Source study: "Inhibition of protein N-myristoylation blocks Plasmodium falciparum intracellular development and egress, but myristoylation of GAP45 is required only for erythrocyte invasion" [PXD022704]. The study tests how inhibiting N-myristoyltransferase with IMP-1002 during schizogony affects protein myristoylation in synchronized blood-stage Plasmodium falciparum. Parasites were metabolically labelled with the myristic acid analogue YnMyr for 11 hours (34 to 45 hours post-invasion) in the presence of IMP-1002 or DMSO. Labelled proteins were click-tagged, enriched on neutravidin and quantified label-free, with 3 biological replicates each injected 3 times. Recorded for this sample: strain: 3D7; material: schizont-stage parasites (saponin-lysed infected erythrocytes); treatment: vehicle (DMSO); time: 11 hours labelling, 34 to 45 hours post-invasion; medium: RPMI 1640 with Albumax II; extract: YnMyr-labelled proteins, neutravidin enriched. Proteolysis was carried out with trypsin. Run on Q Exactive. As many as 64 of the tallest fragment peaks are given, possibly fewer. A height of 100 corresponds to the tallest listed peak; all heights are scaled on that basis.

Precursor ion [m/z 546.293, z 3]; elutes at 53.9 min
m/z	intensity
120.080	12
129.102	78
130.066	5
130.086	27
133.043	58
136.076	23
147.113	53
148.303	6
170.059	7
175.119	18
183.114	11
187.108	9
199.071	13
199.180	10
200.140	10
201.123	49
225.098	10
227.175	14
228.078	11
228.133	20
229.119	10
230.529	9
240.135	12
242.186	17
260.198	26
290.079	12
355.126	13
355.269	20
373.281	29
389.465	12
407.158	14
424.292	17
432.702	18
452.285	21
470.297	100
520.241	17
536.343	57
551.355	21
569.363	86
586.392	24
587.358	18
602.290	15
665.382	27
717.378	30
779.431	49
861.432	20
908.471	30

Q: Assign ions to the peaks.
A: 147.113 y1+ +K, 260.198 y2+ +L, 373.281 y3+ +L, 536.343 y4+ +Y, 665.382 y5+ +E, 779.431 y6+ +N, 908.471 y7+ +E, 242.186 b2+ +KL, 355.269 b3+ +I, 470.297 b4+ +D, 569.363 b5+ +V, 129.102 y1-H2O+, 130.086 y1-NH3+, 452.285 b4-H2O+, 551.355 b5-H2O+, 199.180 int(LI-CO), 201.123 int(ID-CO), 227.175 int(LI), 229.119 int(ID), 290.079 int(C(cam)E), 407.158 int(NEY), 520.241 int(NEYL), 133.043 imm. C(cam), 136.076 imm. Y

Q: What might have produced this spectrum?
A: KLIDVC(cam)ENEYLLK
Reliability: 99%

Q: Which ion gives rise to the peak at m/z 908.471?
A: Peak m/z 908.471 -> y7+: the last 7 residues (ENEYLLK), charge 1+.

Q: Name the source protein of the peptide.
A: Clathrin heavy chain (PF3D7_1219100, Q8I5L6), residues 1668 to 1680.